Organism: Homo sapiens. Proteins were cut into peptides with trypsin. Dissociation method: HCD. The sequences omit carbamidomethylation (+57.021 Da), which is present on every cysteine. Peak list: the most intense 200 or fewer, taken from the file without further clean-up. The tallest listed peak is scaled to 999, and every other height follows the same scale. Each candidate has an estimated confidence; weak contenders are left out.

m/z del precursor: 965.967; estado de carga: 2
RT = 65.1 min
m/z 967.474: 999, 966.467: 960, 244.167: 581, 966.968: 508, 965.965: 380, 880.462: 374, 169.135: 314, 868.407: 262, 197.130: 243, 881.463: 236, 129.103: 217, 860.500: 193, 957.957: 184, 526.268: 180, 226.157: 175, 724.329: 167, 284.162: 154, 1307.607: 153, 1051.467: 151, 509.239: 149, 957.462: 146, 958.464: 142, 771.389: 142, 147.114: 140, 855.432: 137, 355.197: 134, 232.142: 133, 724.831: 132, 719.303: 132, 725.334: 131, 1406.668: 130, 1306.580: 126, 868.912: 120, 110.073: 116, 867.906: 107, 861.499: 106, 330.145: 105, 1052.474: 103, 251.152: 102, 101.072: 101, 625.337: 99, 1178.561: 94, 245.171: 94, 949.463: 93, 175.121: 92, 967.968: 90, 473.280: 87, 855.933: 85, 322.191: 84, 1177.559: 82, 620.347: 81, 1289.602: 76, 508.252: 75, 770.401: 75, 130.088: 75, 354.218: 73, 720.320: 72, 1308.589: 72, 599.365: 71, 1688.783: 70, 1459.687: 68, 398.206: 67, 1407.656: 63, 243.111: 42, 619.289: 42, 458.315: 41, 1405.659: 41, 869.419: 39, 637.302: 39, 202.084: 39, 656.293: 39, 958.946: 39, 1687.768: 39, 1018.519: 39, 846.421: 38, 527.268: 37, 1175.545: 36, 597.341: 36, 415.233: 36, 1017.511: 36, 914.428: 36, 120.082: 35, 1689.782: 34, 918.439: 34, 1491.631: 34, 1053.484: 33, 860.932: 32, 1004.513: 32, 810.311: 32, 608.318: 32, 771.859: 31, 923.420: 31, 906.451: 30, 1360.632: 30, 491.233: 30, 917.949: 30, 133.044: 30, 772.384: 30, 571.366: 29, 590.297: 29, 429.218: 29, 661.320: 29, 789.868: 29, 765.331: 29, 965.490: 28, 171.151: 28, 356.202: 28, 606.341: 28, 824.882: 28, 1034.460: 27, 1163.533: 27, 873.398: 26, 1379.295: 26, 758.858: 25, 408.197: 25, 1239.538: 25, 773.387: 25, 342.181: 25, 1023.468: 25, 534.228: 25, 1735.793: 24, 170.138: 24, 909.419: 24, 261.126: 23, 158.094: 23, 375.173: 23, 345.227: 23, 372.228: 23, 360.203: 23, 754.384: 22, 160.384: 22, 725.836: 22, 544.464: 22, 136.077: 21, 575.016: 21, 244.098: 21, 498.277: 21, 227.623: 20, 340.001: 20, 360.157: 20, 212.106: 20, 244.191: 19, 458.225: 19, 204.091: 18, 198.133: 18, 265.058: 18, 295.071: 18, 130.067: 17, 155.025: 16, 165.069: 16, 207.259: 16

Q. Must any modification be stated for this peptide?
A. None to report.

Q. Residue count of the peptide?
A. The peptide has 16 residues.

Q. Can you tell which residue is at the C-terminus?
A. Lysine, symbol K.

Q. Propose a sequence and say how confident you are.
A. PVSNQVECHPYFTQPK
Assignment confidence: confident, 99%

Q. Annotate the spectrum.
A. Imm-Q at 101.072; Imm-H at 110.073; Imm-F at 120.082; y1-H2O at 129.103; y1-NH3 at 130.088; Imm-C(cam) at 133.044; Imm-Y at 136.077; y1 at 147.114; a2 at 169.135; a2 13C at 170.138; b2 at 197.130; b2 13C at 198.133; internal SN at 202.084; y2-H2O at 226.157; internal NQ at 243.111; y2 at 244.167; y2 13C at 245.171; internal PY at 261.126; b3 at 284.162; internal SNQ at 330.145; internal NQV at 342.181; y3-H2O at 354.218; y3-NH3 at 355.197; y3-NH3 13C at 356.202; y3 at 372.228; b4 at 398.206; internal PYF at 408.197; y4 at 473.280; b5-H2O at 508.252; b5-NH3 at 509.239; b5 at 526.268; b5 13C at 527.268; a6 at 597.341; b6-NH3 at 608.318; y5 at 620.347; b6 at 625.337; internal PYFTQ at 637.302; b11++ at 656.293; b7 at 754.384; y12-NH3++ at 758.858; y14++ at 867.906; y7 at 880.462; y7 13C at 881.463; b8 at 914.428; parent-NH3++ at 957.462; parent-NH3++ 13C at 957.957; parent-NH3++ 13C2 at 958.464; parent++ at 965.965; y8 at 1017.511; y8 13C at 1018.519; b9-NH3 at 1034.460; b9 at 1051.467; b9 13C at 1052.474; b9 13C2 at 1053.484; y9 at 1177.559; y9 13C at 1178.561; y10 at 1306.580; y11 at 1405.659; b14 at 1687.768; b14 13C at 1688.783; b14 13C2 at 1689.782

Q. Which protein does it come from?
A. Aldo-keto reductase family 1 member D1 (AKR1D1, P51857), residues 189 to 204.

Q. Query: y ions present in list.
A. y1, y2, y3, y4, y5, y7, y8, y9, y10, y11 and y14.